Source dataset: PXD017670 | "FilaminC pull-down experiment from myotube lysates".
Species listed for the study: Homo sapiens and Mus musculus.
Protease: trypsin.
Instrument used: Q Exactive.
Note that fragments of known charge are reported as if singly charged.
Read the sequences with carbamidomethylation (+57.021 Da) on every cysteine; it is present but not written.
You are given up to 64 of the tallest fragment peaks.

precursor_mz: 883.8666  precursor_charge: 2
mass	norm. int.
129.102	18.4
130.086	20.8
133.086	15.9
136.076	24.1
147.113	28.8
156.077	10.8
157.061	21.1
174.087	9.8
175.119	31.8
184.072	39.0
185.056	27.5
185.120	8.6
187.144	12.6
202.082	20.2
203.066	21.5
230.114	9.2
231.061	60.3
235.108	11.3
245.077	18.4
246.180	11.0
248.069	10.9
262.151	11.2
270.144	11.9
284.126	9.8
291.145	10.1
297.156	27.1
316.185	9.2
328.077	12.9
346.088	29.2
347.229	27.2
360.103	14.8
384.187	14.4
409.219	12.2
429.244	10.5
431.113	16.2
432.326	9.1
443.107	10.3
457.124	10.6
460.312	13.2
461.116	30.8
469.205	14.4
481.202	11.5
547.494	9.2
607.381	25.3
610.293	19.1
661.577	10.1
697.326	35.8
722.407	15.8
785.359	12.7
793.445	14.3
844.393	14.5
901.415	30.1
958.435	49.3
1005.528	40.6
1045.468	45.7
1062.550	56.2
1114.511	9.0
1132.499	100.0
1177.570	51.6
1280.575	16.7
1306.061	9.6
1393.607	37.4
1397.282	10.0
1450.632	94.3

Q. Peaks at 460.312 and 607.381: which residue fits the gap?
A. Between the peaks lies a gap of 147.069, matching phenylalanine (F), for which the residue mass is 147.068.

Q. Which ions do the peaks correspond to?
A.
231.061,b2
1062.550,y10
1177.570,y11
1005.528,y9
461.116,b4
346.088,b3
147.113,y1
347.229,y3
607.381,y5
203.066,a2
130.086,y1-17
129.102,y1-18
722.407,y6
360.103,DDE internal
793.445,y7
460.312,y4
328.077,b3-18
246.180,y2
443.107,b4-18
284.126,PDA internal

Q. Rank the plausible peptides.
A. DDDDEDGPDADFLTVK
Reliability: very high, 99%
Other candidates: none in contention